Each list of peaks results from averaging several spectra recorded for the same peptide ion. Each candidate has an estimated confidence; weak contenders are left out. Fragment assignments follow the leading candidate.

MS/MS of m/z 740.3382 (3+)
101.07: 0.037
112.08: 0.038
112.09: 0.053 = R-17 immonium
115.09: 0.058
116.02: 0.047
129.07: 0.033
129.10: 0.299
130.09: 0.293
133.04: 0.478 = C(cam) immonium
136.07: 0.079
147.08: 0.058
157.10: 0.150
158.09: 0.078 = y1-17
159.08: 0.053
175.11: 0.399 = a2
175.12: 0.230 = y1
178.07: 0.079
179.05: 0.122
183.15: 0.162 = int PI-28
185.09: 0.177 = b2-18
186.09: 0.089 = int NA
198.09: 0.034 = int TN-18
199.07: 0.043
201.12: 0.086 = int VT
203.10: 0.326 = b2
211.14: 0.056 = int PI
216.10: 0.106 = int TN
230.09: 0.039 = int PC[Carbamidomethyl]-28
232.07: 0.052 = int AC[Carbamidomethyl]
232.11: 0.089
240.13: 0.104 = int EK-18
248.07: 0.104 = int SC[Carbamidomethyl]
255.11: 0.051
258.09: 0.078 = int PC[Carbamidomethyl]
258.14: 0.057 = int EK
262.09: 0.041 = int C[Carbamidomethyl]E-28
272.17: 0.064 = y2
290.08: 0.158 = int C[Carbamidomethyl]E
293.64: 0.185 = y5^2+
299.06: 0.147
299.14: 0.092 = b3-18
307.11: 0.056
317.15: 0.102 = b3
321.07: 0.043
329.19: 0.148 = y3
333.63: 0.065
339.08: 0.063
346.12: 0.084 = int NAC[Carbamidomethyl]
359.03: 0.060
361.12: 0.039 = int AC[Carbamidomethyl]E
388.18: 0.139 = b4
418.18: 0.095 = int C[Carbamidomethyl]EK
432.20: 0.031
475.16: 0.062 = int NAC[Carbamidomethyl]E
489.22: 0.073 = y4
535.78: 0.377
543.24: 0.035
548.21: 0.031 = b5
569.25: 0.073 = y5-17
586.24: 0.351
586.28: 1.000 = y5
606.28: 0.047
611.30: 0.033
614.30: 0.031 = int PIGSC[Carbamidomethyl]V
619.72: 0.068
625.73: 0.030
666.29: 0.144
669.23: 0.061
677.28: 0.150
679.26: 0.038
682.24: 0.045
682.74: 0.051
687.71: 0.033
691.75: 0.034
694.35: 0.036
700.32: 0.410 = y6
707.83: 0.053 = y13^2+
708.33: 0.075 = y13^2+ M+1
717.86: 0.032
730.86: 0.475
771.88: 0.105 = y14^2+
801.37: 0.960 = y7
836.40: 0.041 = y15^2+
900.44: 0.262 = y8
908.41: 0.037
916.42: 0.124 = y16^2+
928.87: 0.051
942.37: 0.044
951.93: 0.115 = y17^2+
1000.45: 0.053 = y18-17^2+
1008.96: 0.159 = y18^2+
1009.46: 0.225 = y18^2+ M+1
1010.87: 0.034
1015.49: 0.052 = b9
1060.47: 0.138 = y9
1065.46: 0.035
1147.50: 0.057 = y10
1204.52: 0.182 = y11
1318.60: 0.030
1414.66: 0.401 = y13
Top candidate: TTNAC[Carbamidomethyl]EKPIGSC[Carbamidomethyl]VTNPC[Carbamidomethyl]GPR (confidence 0.99)
PTMs: carbamidomethylation on C5, carbamidomethylation on C12 and carbamidomethylation on C17; Elemental formula: C88H147N29O32S3; Theoretical neutral mass: 2217.9929 Da; Cleavages seen: 17 of 19; From protein: Keratin, type I cuticular Ha3-II (KRT33B, Q14525); Position in protein: 374-393; Species: Homo sapiens; Order not shown by the fragments: P8-I9

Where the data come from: Sample from Homo sapiens. Fragmentation | HCD.